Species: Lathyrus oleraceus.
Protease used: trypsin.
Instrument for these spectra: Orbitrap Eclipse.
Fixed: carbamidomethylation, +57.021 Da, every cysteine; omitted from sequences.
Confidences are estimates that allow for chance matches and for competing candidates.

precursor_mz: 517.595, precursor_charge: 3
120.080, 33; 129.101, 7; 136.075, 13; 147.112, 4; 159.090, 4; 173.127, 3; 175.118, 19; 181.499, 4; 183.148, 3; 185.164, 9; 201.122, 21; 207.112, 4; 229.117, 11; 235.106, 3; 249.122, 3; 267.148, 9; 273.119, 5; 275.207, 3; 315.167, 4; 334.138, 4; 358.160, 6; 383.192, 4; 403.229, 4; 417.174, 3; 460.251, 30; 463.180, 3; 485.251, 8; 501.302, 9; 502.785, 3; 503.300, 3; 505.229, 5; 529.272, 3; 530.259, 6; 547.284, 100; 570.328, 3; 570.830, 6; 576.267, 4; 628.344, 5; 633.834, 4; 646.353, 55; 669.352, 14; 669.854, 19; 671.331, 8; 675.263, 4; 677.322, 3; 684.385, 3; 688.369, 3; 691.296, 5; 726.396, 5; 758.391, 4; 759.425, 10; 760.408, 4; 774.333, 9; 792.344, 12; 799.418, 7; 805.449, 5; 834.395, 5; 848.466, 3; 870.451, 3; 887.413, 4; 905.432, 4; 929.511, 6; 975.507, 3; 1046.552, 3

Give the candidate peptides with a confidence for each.
1. VEEFADTLVSGLDR 0.99

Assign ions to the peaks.
120.080 -> immonium F, 175.118 -> y1, 201.122 -> a2, 229.117 -> b2, 273.119 -> y2-NH3, 315.167 -> y6-NH3++, 334.138 -> FAD internal, 358.160 -> b3, 403.229 -> y3, 460.251 -> y4, 463.180 -> EFAD internal, 505.229 -> b4, 529.272 -> y5-H2O, 530.259 -> y5-NH3, 547.284 -> y5, 576.267 -> b5, 628.344 -> y6-H2O, 646.353 -> y6, 691.296 -> b6, 759.425 -> y7, 774.333 -> b7-H2O, 792.344 -> b7, 887.413 -> b8-H2O, 905.432 -> b8, 975.507 -> y9, 1046.552 -> y10

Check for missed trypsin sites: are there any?
Missed sites: 0.